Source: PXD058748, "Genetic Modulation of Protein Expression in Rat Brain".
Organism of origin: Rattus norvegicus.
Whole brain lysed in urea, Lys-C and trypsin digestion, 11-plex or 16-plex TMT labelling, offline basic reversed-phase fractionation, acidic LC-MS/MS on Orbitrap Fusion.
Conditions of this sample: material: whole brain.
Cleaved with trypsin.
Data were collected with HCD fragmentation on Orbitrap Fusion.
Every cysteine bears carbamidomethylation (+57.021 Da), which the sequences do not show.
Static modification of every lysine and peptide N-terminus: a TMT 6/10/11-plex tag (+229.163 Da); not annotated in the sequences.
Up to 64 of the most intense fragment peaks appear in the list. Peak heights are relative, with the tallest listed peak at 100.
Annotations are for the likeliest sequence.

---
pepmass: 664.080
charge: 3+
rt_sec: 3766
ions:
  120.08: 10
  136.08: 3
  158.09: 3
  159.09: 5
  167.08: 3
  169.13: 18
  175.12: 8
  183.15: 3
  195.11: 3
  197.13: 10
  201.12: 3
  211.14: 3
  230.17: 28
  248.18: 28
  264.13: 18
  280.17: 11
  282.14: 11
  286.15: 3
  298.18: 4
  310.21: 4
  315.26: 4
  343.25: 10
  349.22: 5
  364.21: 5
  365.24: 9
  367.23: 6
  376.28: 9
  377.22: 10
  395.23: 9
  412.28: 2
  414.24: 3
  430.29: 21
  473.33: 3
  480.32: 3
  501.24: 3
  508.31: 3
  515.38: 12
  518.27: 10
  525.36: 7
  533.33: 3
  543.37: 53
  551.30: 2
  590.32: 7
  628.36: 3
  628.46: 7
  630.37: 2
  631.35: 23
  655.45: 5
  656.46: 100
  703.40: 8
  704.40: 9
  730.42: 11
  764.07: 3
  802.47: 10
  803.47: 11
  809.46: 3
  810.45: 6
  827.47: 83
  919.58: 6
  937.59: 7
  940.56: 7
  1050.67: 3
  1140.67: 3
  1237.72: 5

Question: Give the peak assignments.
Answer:
| m/z | ion |
|---|---|
| 175.12 | y1 +R |
| 518.27 | y4 +SQQ |
| 631.35 | y5 +L |
| 730.42 | y6 +V |
| 827.47 | y7 +P |
| 414.24 | y7^2 |
| 940.56 | y8 +L |
| 1140.67 | y10 +SL |
| 1237.72 | y11 +P |
| 343.25 | b1 +I |
| 430.29 | b2 +S |
| 543.37 | b3 +I |
| 656.46 | b4 +I |
| 937.59 | b7 +PPS |
| 1050.67 | b8 +L |
| 158.09 | y1-NH3 |
| 286.15 | y2-NH3 |
| 501.24 | y4-NH3 |
| 809.46 | y7-H2O |
| 810.45 | y7-NH3 |
| 412.28 | b2-H2O |
| 525.36 | b3-H2O |
| 919.58 | b7-H2O |
| 315.26 | a1 |
| 515.38 | a3 |
| 628.46 | a4 |
| 169.13 | int. PV-CO |
| 183.15 | int. IP-CO |
| 195.11 | int. PP |
| 197.13 | int. PV |
| 201.12 | int. SI |
| 211.14 | int. IP |
| 264.13 | int. PPS-H2O |
| 280.17 | int. PSL-H2O |
| 282.14 | int. PPS |
| 298.18 | int. PSL |
| 310.21 | int. LPV |
| 395.23 | int. IPPS |
| 508.31 | int. PPSLL |
| 230.17 | intact tag |

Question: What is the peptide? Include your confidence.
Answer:
* ISIIPPSLLPVLSQQR - 0.99

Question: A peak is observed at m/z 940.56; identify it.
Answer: That peak, m/z 940.56, is y8: the last 8 residues (LPVLSQQR), charge 1+.

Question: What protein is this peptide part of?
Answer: CD180 molecule (Cd180, A0ABK0LDN3), residues 556 to 571.

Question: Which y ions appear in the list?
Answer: y1, y4, y5, y6, y7, y8, y10 and y11.